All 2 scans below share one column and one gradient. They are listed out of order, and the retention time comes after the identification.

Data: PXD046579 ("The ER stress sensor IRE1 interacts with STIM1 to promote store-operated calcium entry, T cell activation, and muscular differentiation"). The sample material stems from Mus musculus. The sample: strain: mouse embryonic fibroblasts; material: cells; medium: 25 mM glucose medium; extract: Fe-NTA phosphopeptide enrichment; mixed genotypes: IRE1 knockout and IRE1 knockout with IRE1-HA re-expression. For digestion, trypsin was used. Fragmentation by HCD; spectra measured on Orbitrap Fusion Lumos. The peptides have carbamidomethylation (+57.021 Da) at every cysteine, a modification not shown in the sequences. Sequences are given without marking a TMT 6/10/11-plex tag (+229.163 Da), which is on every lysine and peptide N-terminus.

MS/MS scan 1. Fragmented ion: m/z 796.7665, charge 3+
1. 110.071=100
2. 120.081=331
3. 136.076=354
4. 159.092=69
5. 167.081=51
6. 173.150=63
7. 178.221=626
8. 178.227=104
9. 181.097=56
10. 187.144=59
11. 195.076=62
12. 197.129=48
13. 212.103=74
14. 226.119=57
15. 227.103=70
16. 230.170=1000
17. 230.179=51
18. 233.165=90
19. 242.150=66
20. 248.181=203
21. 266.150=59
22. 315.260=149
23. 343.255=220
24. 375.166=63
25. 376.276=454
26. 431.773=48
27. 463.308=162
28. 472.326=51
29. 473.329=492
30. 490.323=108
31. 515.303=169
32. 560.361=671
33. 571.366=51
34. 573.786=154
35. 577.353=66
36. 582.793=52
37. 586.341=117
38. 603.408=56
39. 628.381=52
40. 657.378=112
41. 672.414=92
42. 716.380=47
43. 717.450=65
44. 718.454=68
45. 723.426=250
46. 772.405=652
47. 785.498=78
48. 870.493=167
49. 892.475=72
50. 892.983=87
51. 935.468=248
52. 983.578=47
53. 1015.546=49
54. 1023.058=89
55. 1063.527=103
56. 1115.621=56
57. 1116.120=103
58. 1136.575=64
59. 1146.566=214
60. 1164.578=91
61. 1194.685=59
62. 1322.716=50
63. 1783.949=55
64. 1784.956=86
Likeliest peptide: GIDAADYQTIQIFYPSK, very strong, 98%
Fragment annotation:
1. 110.071=100 (unassigned)
2. 120.081=331 (immonium F)
3. 136.076=354 (immonium Y)
4. 159.092=69 (unassigned)
5. 167.081=51 (unassigned)
6. 173.150=63 (unassigned)
7. 178.221=626 (unassigned)
8. 178.227=104 (unassigned)
9. 181.097=56 (unassigned)
10. 187.144=59 (unassigned)
11. 195.076=62 (unassigned)
12. 197.129=48 (unassigned)
13. 212.103=74 (unassigned)
14. 226.119=57 (unassigned)
15. 227.103=70 (unassigned)
16. 230.170=1000 (whole tag)
17. 230.179=51 (unassigned)
18. 233.165=90 (unassigned)
19. 242.150=66 (internal IQ)
20. 248.181=203 (unassigned)
21. 266.150=59 (unassigned)
22. 315.260=149 (unassigned)
23. 343.255=220 (unassigned)
24. 375.166=63 (unassigned)
25. 376.276=454 (y(1))
26. 431.773=48 (unassigned)
27. 463.308=162 (y(2))
28. 472.326=51 (unassigned)
29. 473.329=492 (unassigned)
30. 490.323=108 (unassigned)
31. 515.303=169 (b(3))
32. 560.361=671 (y(3))
33. 571.366=51 (unassigned)
34. 573.786=154 (unassigned)
35. 577.353=66 (unassigned)
36. 582.793=52 (unassigned)
37. 586.341=117 (b(4))
38. 603.408=56 (unassigned)
39. 628.381=52 (unassigned)
40. 657.378=112 (b(5))
41. 672.414=92 (unassigned)
42. 716.380=47 (unassigned)
43. 717.450=65 (unassigned)
44. 718.454=68 (unassigned)
45. 723.426=250 (y(4))
46. 772.405=652 (b(6))
47. 785.498=78 (unassigned)
48. 870.493=167 (y(5))
49. 892.475=72 (unassigned)
50. 892.983=87 (y(13)-H2O(2+))
51. 935.468=248 (b(7))
52. 983.578=47 (y(6))
53. 1015.546=49 (unassigned)
54. 1023.058=89 (unassigned)
55. 1063.527=103 (b(8))
56. 1115.621=56 (unassigned)
57. 1116.120=103 (unassigned)
58. 1136.575=64 (a(9))
59. 1146.566=214 (b(9)-H2O)
60. 1164.578=91 (b(9))
61. 1194.685=59 (unassigned)
62. 1322.716=50 (unassigned)
63. 1783.949=55 (unassigned)
64. 1784.956=86 (y(13)-H2O)
RT: 183.6 min

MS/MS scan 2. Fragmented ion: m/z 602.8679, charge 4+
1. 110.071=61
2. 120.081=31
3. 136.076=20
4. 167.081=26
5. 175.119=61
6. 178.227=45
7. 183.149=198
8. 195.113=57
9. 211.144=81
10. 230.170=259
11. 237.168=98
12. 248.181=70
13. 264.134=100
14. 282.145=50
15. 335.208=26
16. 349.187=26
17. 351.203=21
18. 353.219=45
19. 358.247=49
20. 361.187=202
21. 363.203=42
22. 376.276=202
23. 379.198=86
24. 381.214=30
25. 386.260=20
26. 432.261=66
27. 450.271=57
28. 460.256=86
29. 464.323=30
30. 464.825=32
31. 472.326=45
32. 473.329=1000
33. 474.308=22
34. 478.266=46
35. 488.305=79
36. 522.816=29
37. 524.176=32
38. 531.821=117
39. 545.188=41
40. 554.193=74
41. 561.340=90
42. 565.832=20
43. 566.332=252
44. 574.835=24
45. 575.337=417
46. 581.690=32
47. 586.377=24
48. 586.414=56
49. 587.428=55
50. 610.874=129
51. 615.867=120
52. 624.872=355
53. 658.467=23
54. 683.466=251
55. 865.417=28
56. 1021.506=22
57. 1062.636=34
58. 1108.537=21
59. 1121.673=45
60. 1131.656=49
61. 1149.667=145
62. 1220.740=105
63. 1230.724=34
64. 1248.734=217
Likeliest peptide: KAGPYSSVPPPSVPLPK, very strong, 99%
Fragment annotation:
1. 110.071=61 (unassigned)
2. 120.081=31 (unassigned)
3. 136.076=20 (immonium Y)
4. 167.081=26 (unassigned)
5. 175.119=61 (unassigned)
6. 178.227=45 (unassigned)
7. 183.149=198 (internal PL-CO)
8. 195.113=57 (internal PP)
9. 211.144=81 (internal PL)
10. 230.170=259 (whole tag)
11. 237.168=98 (y(2)(2+))
12. 248.181=70 (unassigned)
13. 264.134=100 (internal PPS-H2O)
14. 282.145=50 (internal PPS)
15. 335.208=26 (unassigned)
16. 349.187=26 (unassigned)
17. 351.203=21 (unassigned)
18. 353.219=45 (unassigned)
19. 358.247=49 (b(3)(2+))
20. 361.187=202 (unassigned)
21. 363.203=42 (unassigned)
22. 376.276=202 (y(1))
23. 379.198=86 (internal PPPS)
24. 381.214=30 (internal SVPP)
25. 386.260=20 (unassigned)
26. 432.261=66 (unassigned)
27. 450.271=57 (unassigned)
28. 460.256=86 (unassigned)
29. 464.323=30 (unassigned)
30. 464.825=32 (unassigned)
31. 472.326=45 (unassigned)
32. 473.329=1000 (y(2))
33. 474.308=22 (unassigned)
34. 478.266=46 (internal PPPSV)
35. 488.305=79 (b(5)(2+))
36. 522.816=29 (b(6)-H2O(2+))
37. 524.176=32 (unassigned)
38. 531.821=117 (b(6)(2+))
39. 545.188=41 (unassigned)
40. 554.193=74 (unassigned)
41. 561.340=90 (unassigned)
42. 565.832=20 (unassigned)
43. 566.332=252 (b(7)-H2O(2+))
44. 574.835=24 (unassigned)
45. 575.337=417 (b(7)(2+))
46. 581.690=32 (unassigned)
47. 586.377=24 (unassigned)
48. 586.414=56 (y(3))
49. 587.428=55 (b(1))
50. 610.874=129 (unassigned)
51. 615.867=120 (b(8)-H2O(2+))
52. 624.872=355 (b(8)(2+))
53. 658.467=23 (b(2))
54. 683.466=251 (y(4))
55. 865.417=28 (unassigned)
56. 1021.506=22 (unassigned)
57. 1062.636=34 (b(6))
58. 1108.537=21 (unassigned)
59. 1121.673=45 (a(7))
60. 1131.656=49 (b(7)-H2O)
61. 1149.667=145 (b(7))
62. 1220.740=105 (a(8))
63. 1230.724=34 (b(8)-H2O)
64. 1248.734=217 (b(8))
RT: 146.6 min